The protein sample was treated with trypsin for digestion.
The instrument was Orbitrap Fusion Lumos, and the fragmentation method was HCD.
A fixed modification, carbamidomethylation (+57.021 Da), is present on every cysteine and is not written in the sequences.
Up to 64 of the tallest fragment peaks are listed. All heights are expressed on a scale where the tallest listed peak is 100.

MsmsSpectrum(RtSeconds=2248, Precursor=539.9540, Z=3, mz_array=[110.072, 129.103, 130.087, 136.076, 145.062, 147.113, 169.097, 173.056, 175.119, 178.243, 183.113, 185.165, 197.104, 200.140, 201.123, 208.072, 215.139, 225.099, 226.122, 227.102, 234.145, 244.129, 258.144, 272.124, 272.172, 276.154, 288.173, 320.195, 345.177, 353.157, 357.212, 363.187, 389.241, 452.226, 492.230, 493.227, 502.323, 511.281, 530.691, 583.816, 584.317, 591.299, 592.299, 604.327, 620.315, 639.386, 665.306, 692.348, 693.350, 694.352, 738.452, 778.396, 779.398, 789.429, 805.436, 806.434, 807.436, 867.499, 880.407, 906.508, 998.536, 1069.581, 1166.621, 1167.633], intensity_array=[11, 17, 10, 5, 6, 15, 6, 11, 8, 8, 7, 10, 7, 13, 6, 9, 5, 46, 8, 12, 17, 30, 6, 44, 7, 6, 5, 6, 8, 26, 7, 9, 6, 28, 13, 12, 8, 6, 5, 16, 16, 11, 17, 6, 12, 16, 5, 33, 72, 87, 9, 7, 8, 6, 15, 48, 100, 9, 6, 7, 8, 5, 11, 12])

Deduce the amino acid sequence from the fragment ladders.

Converting the precursor at m/z 539.9540 (3+) to neutral mass gives 1616.840 Da.

y series read C-terminus first; origin at water plus a proton (19.018):
y1 147.113: +128.095 = K
y2 276.154: +129.041 = E
y3 389.241: +113.087 = L/I
y4 502.323: +113.082 = L/I
y5 639.386: +137.063 = H
y6 738.452: +99.066 = V
y7 867.499: +129.047 = E
y8 998.536: +131.037 = M
y9 1069.581: +71.045 = A
y10 1166.621: +97.040 = P
Taking the last y ion from MH+ leaves 451.23 = a gap, left open

b series | from N-terminus | start H+ (1.007):
b2 225.099: +224.092 = a gap that may be H + S (this step gives no order)
b3 353.157: +128.058 = Q
b4 452.226: +99.069 = V
b6 620.315: +168.089 = a gap that may be A + P (this step gives no order)
b8 880.407: +260.092 = a gap that may be E + M (this step gives no order)

Sequence with mass gaps: (224.092 Da)QVPAMEVHLLEK. L stands for leucine or isoleucine, which have the same mass.

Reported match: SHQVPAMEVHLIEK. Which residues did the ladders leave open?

The gap of 224.092 is SH, calculated 224.091.
Its calculated mass is 1616.834 Da, and the precursor gives 1616.840.

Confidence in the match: near certain
Fragment annotation: 147.113: y1 | 276.154: y2 | 389.241: y3 | 502.323: y4 | 639.386: y5 | 320.195: y5^2 | 738.452: y6 | 867.499: y7 | 998.536: y8 | 1069.581: y9 | 1166.621: y10 | 583.816: y10^2 | 225.099: b2 | 353.157: b3 | 452.226: b4 | 620.315: b6 | 880.407: b8 | 129.103: y1-18 | 130.087: y1-17 | 258.144: y2-18 | 197.104: a2 | 665.306: int. PAMEVH | 110.072: immonium H | 584.317: y10^2 M+1 | 1167.633: y10 M+1